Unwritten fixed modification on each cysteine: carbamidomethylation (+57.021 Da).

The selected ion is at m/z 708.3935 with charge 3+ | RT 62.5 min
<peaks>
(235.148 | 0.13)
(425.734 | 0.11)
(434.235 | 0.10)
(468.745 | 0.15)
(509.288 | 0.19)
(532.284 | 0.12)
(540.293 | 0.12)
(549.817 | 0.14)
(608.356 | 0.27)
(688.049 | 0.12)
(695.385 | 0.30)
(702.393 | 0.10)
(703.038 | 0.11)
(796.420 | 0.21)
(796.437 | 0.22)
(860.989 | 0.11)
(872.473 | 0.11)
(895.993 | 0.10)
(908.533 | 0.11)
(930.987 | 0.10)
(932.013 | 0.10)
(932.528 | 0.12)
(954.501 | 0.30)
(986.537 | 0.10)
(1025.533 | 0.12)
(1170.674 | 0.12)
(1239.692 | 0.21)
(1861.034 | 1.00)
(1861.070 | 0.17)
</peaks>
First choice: YVAAVRPDLIASATSVGAPHK
Confidence: 90%
PTMs: none; Theoretical neutral mass: 2122.1535 Da; Share of listed intensity explained: 65%; Observed mass: 2122.159 Da
Ion assignments:
a2	235.148
y9++	434.235
y10-H2O++	468.745
y5	509.288
b10++	549.817
y6	608.356
y7	695.385
parent-H2O+++	702.393
y8	796.437
b8	872.473
y10	954.501
y11	1025.533
b12-NH3	1239.692
y19	1861.034

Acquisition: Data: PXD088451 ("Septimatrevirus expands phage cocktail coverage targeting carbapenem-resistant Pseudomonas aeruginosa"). Enzyme: trypsin. Mass spectrometer: timsTOF HT.